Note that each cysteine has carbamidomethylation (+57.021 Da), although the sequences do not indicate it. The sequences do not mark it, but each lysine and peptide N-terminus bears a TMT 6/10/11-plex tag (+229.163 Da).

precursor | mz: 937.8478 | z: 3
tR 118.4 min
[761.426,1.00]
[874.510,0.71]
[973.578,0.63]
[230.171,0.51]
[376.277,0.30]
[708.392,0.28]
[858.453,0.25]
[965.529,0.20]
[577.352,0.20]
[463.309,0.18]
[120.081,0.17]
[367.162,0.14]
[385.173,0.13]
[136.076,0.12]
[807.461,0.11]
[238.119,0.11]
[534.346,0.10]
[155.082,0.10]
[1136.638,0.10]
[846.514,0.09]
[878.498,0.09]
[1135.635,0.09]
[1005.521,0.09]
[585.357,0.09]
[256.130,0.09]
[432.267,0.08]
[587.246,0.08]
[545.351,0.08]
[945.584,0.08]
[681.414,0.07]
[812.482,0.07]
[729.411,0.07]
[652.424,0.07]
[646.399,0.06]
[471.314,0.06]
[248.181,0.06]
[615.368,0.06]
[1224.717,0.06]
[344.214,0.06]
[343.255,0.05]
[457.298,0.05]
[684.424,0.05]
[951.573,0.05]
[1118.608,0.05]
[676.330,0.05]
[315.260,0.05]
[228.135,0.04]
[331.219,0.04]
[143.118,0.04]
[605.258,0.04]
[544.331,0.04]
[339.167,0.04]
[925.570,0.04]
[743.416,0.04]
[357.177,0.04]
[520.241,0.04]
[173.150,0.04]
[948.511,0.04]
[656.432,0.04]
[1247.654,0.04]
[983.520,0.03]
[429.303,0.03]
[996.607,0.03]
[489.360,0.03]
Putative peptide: TTLTDLVPGTEYGVGISAVMNSK
Reliability: 0.99
PTMs: only the fixed ones | Monoisotopic mass: 2810.5141 Da | Bond coverage: 15 of 22 | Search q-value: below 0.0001 | Protein's organism: Mus musculus | Order not shown by the fragments: P8-V14, G15-I16
Peak annotations:
[761.426,1.00] b5
[874.510,0.71] b6
[973.578,0.63] b7
[230.171,0.51] cleaved tag
[376.277,0.30] y1
[708.392,0.28] y4
[858.453,0.25] unassigned
[965.529,0.20] y7
[577.352,0.20] y3
[463.309,0.18] y2
[120.081,0.17] unassigned
[367.162,0.14] unassigned
[385.173,0.13] int. PGTE
[136.076,0.12] imm(Y)
[807.461,0.11] y5
[238.119,0.11] int. PGT-H2O
[534.346,0.10] unassigned
[155.082,0.10] int. PG
[1136.638,0.10] y9 M+1
[846.514,0.09] a6
[878.498,0.09] y6
[1135.635,0.09] y9
[1005.521,0.09] unassigned
[585.357,0.09] unassigned
[256.130,0.09] int. PGT
[432.267,0.08] b2
[587.246,0.08] unassigned
[545.351,0.08] b3
[945.584,0.08] a7
[681.414,0.07] unassigned
[812.482,0.07] unassigned
[729.411,0.07] unassigned
[652.424,0.07] unassigned
[646.399,0.06] b4
[471.314,0.06] unassigned
[248.181,0.06] unassigned
[615.368,0.06] unassigned
[1224.717,0.06] unassigned
[344.214,0.06] unassigned
[343.255,0.05] unassigned
[457.298,0.05] unassigned
[684.424,0.05] unassigned
[951.573,0.05] unassigned
[1118.608,0.05] y9-NH3
[676.330,0.05] unassigned
[315.260,0.05] unassigned
[228.135,0.04] unassigned
[331.219,0.04] b1
[143.118,0.04] unassigned
[605.258,0.04] int. PGTEYG
[544.331,0.04] unassigned
[339.167,0.04] unassigned
[925.570,0.04] unassigned
[743.416,0.04] b5-H2O
[357.177,0.04] unassigned
[520.241,0.04] unassigned
[173.150,0.04] unassigned
[948.511,0.04] y7-NH3
[656.432,0.04] unassigned
[1247.654,0.04] unassigned
[983.520,0.03] unassigned
[429.303,0.03] unassigned
[996.607,0.03] unassigned
[489.360,0.03] unassigned

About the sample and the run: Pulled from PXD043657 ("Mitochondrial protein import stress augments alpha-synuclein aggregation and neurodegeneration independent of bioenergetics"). The sample was prepared from Mus musculus. Recorded for this sample: material: spinal cord, Triton X-100 insoluble fraction; extract: 0.5% Triton X-100 insoluble fraction. Digested with trypsin. Mass spectrometer used: Orbitrap Fusion Lumos.